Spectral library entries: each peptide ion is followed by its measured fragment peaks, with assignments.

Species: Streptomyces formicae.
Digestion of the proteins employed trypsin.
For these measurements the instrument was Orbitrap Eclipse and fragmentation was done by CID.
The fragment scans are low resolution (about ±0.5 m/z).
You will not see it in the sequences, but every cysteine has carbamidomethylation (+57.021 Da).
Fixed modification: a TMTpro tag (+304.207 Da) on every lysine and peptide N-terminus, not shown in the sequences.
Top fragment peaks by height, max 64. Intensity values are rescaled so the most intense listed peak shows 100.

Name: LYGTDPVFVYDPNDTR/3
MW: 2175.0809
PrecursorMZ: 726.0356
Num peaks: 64
276.21 2 y2
418.35 4 b1
451.29 5
476.24 18 b6 2+
476.70 5
490.24 4 y8 2+
508.37 8
509.41 3
511.81 4
525.24 3
525.80 23 b7 2+
526.36 5
548.38 7
563.71 20 y9 2+
564.25 7
579.30 9
585.33 3
594.78 4
599.38 100 b8 2+
599.97 14
602.31 28 y5
603.17 6 y5 13C
605.24 19
634.99 3
638.39 2 b3
648.92 99 b9 2+
649.49 25
661.78 14 y11 2+
662.29 5
668.43 12
668.97 3
685.52 3
690.56 2
691.51 2
695.26 3
699.74 3
703.81 3
704.25 2
705.37 3
708.39 3
717.23 33 y6
718.20 3 y6 13C
730.33 4 b10 2+
739.37 3 b4
752.35 3
785.34 6
785.68 6
787.81 3
836.40 2
854.44 20 b5
855.43 4 b5 13C
880.39 69 y7
881.36 20 y7 13C
925.42 5
979.38 24 y8
980.36 7 y8 13C
1001.29 2
1050.53 31 b7
1051.53 11 b7 13C
1126.47 14 y9
1127.47 6 y9 13C
1197.62 9 b8
1198.70 3 b8 13C
1296.68 3 b9
P(correct): 99%